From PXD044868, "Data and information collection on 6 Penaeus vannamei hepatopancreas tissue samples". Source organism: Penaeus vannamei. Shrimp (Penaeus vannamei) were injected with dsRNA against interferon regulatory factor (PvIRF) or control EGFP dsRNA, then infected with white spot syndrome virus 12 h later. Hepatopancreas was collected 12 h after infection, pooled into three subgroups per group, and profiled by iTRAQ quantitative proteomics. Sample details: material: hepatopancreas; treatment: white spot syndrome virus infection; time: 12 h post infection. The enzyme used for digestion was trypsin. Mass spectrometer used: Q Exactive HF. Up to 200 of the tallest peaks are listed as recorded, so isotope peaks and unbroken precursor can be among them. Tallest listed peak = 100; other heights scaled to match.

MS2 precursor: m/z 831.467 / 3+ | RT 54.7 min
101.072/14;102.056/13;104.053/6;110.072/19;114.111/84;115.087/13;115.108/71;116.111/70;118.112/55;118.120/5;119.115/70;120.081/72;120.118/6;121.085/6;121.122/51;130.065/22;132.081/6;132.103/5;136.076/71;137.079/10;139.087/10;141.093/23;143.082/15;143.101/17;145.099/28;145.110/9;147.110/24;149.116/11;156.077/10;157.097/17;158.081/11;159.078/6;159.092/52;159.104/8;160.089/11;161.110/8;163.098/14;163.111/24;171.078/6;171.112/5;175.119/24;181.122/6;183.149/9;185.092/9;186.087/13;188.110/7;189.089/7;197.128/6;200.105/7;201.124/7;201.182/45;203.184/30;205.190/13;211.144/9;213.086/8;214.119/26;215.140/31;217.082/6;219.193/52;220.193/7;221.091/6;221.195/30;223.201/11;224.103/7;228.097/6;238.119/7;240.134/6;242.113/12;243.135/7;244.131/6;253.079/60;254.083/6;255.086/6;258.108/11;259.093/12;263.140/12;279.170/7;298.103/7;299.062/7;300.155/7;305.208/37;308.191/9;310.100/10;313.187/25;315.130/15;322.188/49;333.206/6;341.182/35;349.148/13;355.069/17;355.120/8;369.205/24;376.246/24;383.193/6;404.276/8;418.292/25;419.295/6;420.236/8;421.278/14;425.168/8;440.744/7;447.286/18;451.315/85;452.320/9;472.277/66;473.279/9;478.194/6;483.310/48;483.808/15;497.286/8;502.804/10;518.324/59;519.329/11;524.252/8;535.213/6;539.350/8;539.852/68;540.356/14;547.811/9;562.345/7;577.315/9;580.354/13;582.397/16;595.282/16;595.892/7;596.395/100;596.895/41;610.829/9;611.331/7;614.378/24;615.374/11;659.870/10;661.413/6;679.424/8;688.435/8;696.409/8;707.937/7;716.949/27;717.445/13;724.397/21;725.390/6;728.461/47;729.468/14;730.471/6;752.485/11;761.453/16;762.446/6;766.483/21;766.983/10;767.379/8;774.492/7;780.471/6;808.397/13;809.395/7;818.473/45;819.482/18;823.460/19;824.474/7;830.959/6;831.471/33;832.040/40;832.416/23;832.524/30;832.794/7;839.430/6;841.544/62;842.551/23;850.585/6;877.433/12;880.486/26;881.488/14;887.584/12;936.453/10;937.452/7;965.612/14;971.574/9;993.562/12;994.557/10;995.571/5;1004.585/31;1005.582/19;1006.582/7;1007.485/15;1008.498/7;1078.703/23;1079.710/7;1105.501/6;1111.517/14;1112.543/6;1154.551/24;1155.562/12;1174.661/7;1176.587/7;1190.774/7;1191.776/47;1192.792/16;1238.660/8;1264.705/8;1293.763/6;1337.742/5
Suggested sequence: [+304.2054]-AAAPIIYGQEGLWGFYK[+304.2054] (0.99)
Molecular formula: C106[13C]14H178N26[15N]2O29; Share of listed intensity explained: 30%; Bond coverage: 10 of 16; Protein's organism: Penaeus vannamei; Precursor neutral mass: 2491.379 Da
Ions assigned: 101.072 imm. Q | 102.056 imm. E | 114.111 tag reporter | 115.108 tag reporter | 116.111 tag reporter | 118.112 tag reporter | 118.120 tag reporter | 119.115 tag reporter | 120.118 tag reporter | 121.122 tag reporter | 136.076 imm. Y | 137.079 imm. Y isotope | 159.092 imm. W | 240.134 internal AAP | 300.155 internal EGL | 315.130 internal GQE | 349.148 internal YGQ | 376.246 b1 | 447.286 b2 | 451.315 y1 | 452.320 y1 isotope | 478.194 internal YGQE | 518.324 b3 | 519.329 b3 isotope | 614.378 y2 | 728.461 b5 | 729.468 b5 isotope | 730.471 b5 2nd isotope | 761.453 y3 | 818.473 y4 | 819.482 y4 isotope | 841.544 b6 | 842.551 b6 isotope | 1174.661 y7